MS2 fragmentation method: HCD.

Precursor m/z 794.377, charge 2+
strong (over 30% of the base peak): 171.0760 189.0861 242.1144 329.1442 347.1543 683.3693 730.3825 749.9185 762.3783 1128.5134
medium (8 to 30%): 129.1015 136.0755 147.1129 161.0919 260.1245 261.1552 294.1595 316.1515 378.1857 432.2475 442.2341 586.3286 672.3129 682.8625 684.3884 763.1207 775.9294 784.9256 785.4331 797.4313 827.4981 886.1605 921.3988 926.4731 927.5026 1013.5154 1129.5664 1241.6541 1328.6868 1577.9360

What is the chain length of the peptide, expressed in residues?
Length: 15 residues.

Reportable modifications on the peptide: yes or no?
No modification to report.

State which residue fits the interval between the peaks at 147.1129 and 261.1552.
The gap equals 114.0423 and corresponds to asparagine (N), which has a residue mass of 114.0429.

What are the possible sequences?
STASIDSENPPDLNK
ID confidence: confident, 99%

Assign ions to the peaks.
mz,ion
129.1015,y1-H2O
147.1129,y1
161.0919,a2
171.0760,b2-H2O
189.0861,b2
242.1144,b3-H2O
260.1245,b3
261.1552,y2
316.1515,int(SID)
329.1442,b4-H2O
347.1543,b4
442.2341,b5-H2O
683.3693,y6
1128.5134,y10

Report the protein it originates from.
DNA-dependent protein kinase catalytic subunit (PRKDC, P78527), residues 3015 to 3029.